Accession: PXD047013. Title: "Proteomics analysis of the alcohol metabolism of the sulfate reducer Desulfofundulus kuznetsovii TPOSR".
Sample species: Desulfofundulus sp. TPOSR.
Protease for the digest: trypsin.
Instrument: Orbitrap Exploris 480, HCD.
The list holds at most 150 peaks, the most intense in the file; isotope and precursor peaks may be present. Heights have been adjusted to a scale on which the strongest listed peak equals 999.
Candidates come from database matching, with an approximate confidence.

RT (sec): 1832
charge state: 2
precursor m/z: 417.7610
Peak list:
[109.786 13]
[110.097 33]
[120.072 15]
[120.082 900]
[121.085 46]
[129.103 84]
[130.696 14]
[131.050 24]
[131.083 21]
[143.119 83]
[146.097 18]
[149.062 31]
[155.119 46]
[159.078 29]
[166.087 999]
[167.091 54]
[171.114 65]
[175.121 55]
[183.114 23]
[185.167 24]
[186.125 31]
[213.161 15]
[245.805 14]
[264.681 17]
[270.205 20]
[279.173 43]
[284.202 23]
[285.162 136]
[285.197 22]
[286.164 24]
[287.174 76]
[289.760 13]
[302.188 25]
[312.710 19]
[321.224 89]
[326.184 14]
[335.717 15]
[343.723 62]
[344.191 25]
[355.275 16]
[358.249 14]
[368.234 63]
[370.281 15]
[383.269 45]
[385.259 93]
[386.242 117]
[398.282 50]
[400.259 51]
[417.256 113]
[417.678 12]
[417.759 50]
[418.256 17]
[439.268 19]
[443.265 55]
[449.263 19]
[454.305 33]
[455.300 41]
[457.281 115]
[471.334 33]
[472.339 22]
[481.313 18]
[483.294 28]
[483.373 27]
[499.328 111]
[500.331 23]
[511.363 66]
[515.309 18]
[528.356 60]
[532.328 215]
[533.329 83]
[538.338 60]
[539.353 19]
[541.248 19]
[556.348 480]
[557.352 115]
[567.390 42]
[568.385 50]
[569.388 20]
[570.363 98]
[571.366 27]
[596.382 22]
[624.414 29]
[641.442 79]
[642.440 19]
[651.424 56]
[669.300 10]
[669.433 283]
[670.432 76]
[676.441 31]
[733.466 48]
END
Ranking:
  TGKVIGLF	50%
  TGKVLGLF	50%
The I/L forms fit the peaks equally well.
Fragment annotation for the first candidate:
| m/z | ion |
|---|---|
| 166.09 | y1 |
| 120.08 | imm F |
| 556.35 | b6 |
| 669.43 | b7 |
| 386.24 | b4 |
| 557.35 | b6 iso1 |
| 499.33 | b5 |
| 143.12 | int IG-CO |
| 641.44 | a7 |
| 287.17 | b3 |
| 670.43 | b7 iso1 |
| 171.11 | int IG |
| 368.23 | b4-H2O |
| 528.36 | a6 |
| 538.34 | b6-H2O |
| 651.42 | b7-H2O |
| 167.09 | y1 iso1 |
| 417.76 | parent++ |
| 398.28 | int GKVI |
| 733.47 | y7 |
| 121.09 | imm F iso1 |
| 383.27 | int VIGL |
| 279.17 | y2 |
| 471.33 | a5 |
| 676.44 | y6 |
| 186.13 | int GK |
| 159.08 | b2 |
| 185.17 | int VI-CO |
| 500.33 | b5 iso1 |
| 285.20 | int GKV |
| 472.34 | a5 iso1 |
| 131.08 | a2 |
| 642.44 | a7 iso1 |
| 481.31 | b5-H2O |
| 213.16 | int VI |
| 358.25 | a4 |